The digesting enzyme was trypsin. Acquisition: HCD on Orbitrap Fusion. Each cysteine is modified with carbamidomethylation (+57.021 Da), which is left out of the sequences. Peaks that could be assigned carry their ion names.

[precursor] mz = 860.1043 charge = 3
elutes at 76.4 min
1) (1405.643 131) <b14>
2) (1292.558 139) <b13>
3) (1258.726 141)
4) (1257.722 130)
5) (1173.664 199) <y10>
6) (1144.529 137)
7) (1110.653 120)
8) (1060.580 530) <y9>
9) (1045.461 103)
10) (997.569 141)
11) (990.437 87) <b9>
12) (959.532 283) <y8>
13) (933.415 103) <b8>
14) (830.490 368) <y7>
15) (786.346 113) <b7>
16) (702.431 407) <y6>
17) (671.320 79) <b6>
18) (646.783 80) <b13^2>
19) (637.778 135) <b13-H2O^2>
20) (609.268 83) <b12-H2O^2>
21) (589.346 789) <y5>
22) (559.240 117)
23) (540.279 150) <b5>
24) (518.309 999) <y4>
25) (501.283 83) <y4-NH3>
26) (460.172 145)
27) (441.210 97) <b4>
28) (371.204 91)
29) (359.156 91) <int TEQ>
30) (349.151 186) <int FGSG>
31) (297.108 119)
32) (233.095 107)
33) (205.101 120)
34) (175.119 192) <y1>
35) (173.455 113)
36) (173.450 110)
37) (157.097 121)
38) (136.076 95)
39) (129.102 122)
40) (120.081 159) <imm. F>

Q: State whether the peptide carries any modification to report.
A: Negative.

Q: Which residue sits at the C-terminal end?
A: Arginine, i.e. R.

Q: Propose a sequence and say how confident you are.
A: TTTHVMDFGSGTGLLTEQIAPFVR
ID confidence: 99%
Alternative assignments: none

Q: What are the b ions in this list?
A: b4, b5, b6, b7, b8, b9, b13 and b14.

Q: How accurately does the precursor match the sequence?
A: By calculation the m/z is 860.1039, which means an error of +0.5 ppm.

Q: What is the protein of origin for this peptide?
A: Methyltransferase (SMUL_0068, A0AA86DYF6, Sulfurospirillum multivorans), residues 41 to 64.